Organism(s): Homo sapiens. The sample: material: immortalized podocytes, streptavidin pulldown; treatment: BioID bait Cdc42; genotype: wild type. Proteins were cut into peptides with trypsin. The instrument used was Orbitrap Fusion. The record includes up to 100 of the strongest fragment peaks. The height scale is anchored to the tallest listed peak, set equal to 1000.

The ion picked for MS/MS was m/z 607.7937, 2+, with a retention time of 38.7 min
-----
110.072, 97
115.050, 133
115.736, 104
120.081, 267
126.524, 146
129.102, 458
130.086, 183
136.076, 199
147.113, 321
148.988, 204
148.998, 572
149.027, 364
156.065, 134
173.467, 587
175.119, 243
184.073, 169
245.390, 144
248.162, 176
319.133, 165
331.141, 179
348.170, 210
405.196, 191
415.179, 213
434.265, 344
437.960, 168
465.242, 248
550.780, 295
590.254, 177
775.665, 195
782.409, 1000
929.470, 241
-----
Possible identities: {"GGGGGFGYQK[Carboxymethyl]TK": "75%"}
Peaks accounted for: {"y_6": 782.409, "y_1-H2O": 129.102, "y_3": 434.265, "y_1": 147.113, "y_10++": 550.780, "Imm-F": 120.081, "y_7++": 465.242, "y_7": 929.470, "b_6-H2O": 415.179, "Imm-Y": 136.076, "y_1-NH3": 130.086, "y_2": 248.162, "b_2": 115.050}